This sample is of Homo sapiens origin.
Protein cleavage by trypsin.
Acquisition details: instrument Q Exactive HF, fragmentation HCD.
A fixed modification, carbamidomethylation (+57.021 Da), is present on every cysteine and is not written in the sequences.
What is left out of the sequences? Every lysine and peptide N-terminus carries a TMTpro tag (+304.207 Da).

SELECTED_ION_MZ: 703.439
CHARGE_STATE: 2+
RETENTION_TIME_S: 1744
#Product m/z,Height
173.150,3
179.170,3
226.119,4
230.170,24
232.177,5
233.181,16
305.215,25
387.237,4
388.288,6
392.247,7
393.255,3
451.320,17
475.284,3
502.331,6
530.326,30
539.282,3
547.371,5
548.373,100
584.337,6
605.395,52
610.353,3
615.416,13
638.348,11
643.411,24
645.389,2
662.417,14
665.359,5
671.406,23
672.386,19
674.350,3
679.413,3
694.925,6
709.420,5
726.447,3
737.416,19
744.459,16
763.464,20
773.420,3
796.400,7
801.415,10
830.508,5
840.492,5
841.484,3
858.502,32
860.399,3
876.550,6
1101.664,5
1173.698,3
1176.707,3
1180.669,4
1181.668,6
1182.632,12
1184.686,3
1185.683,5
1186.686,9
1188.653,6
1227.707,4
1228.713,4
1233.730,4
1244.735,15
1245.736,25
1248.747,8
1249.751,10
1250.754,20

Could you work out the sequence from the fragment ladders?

The precursor at m/z 703.439, charge 2+, has a neutral mass of 1404.863 Da.

y series read C-terminus first; origin at water plus a proton (19.018):
y1 451.320: +432.302 = K(+304.21)
y2 548.373: +97.053 = P
y3 662.417: +114.044 = N
y4 763.464: +101.047 = T
y5 876.550: +113.086 = L/I
From the last y ion to the whole peptide (MH+): 529.32 = a gap that could be P + Q, after taking off the terminal +304.21

With a proton (1.007) as the starting point, the b ladder from the N-terminus reads:
b2 530.326: +529.319 = a gap that could be P + Q, after taking off the terminal +304.21
b3 643.411: +113.085 = L/I
b4 744.459: +101.048 = T
b5 858.502: +114.043 = N
What remains between the final b ion and the whole peptide (MH+, less water)? 529.36 = a gap that could be K(+304.21) + P

From these steps alone: [529.319 Da]LTNPK. Leu and Ile weigh the same, so both are written L.

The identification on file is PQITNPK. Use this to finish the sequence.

- [+304.2071]-PQ: calculated 529.318, observed 529.319
The peptide's calculated mass is 1404.859 Da.

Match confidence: very high, 98%
Peak labels: 451.320 -> y1 +K; 548.373 -> y2 +P; 662.417 -> y3 +N; 763.464 -> y4 +T; 876.550 -> y5 +I; 530.326 -> b2 +PQ; 643.411 -> b3 +I; 744.459 -> b4 +T; 858.502 -> b5 +N; 645.389 -> y3-NH3; 726.447 -> b4-H2O; 840.492 -> b5-H2O; 502.331 -> a2; 615.416 -> a3; 830.508 -> a5; 694.925 -> p-NH3^2; 305.215 -> tag ion